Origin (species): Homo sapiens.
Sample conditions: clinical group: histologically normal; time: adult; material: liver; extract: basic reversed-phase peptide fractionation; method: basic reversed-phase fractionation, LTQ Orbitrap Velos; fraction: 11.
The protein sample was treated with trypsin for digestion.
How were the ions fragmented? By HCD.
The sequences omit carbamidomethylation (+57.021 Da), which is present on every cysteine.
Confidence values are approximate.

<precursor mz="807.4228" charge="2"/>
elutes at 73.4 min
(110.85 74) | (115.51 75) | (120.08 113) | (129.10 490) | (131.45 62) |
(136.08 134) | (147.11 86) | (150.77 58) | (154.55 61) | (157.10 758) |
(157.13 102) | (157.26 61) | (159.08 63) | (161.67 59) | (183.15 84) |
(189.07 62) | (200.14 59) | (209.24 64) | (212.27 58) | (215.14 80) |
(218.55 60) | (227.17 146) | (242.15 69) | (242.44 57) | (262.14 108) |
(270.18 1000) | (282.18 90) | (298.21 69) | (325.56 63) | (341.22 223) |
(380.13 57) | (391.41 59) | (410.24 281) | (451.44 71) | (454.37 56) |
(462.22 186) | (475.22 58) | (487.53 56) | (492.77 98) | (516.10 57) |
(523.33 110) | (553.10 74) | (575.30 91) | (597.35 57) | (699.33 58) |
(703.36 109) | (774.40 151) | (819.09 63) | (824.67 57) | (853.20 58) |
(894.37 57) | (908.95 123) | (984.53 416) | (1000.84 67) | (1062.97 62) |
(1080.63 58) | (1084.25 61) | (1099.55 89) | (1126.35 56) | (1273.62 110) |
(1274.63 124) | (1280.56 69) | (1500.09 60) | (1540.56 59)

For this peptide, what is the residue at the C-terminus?
It is lysine (K).

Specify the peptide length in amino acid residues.
Residue count: 15.

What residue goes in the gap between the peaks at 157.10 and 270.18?
Taking the difference yields 113.08, in agreement with leucine or isoleucine (L/I), residue mass 113.08.

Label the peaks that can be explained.
147.11 (y1), 262.14 (y2), 462.22 (y4), 575.30 (y5), 703.36 (y6), 774.40 (y7), 984.53 (y9), 492.77 (y9++), 1099.55 (y10), 1273.62 (y12), 157.10 (b1), 270.18 (b2), 341.22 (b3), 410.24 (b4-H2O), 129.10 (a1), 159.08 (internal AS), 242.15 (internal QI), 282.18 (internal PLA), 523.33 (internal PLAQI), 1274.63 (y12 isotope)

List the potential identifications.
(carb)-LLASSDPLAQIAEDK - firm

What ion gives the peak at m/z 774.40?
m/z 774.40 = y7; the last 7 residues (AQIAEDK), charge 1+.

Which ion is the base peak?
That's b2 at m/z 270.18, in other words the first 2 residues (LL), charge 1+.

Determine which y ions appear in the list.
y1, y2, y4, y5, y6, y7, y9, y10 and y12.

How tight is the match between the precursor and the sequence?
From the calculated m/z, 807.4227, an error of +0.1 ppm follows.